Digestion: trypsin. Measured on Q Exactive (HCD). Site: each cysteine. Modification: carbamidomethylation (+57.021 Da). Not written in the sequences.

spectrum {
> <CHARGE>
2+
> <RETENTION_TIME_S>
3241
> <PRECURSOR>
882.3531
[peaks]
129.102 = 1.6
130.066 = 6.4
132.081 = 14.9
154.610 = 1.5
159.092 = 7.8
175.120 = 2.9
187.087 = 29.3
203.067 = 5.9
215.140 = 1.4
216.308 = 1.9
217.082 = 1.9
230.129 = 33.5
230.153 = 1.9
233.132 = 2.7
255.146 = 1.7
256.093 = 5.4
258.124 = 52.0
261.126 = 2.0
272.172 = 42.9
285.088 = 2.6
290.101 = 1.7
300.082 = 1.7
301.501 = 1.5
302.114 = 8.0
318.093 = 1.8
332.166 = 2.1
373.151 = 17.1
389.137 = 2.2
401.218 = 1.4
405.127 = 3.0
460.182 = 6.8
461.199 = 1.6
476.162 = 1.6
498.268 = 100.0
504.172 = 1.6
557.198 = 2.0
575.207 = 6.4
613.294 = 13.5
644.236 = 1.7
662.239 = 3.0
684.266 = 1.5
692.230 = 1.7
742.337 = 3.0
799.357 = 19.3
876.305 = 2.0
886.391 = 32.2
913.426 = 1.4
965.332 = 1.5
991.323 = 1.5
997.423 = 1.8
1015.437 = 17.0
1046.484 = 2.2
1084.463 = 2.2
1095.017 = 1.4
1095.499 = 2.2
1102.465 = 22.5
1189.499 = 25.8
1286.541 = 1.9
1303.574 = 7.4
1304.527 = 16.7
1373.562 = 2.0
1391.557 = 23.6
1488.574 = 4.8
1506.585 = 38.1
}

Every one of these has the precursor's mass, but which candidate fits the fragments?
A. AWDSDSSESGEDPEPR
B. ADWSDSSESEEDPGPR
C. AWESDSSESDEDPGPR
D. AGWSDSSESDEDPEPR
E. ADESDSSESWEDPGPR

Answer: A

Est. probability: 0.99
Labelled peaks:
| m/z | ion |
|---|---|
| 175.12 | y1 |
| 272.17 | y2 |
| 401.22 | y3 |
| 498.27 | y4 |
| 613.29 | y5 |
| 742.34 | y6 |
| 799.36 | y7 |
| 886.39 | y8 |
| 1015.44 | y9 |
| 1102.47 | y10 |
| 1189.50 | y11 |
| 1304.53 | y12 |
| 1391.56 | y13 |
| 1506.59 | y14 |
| 258.12 | b2 |
| 373.15 | b3 |
| 460.18 | b4 |
| 575.21 | b5 |
| 662.24 | b6 |
| 255.15 | y2-NH3 |
| 997.42 | y9-H2O |
| 1084.46 | y10-H2O |
| 1488.57 | y14-H2O |
| 557.20 | b5-H2O |
| 644.24 | b6-H2O |
| 230.13 | a2 |
| 203.07 | int. DS |
| 217.08 | int. SE |
| 290.10 | int. SDS |
| 300.08 | int. DSD-H2O |
| 302.11 | int. WD |
| 318.09 | int. DSD |
| 405.13 | int. DSDS |
| 504.17 | int. WDSD |
| 159.09 | immonium W |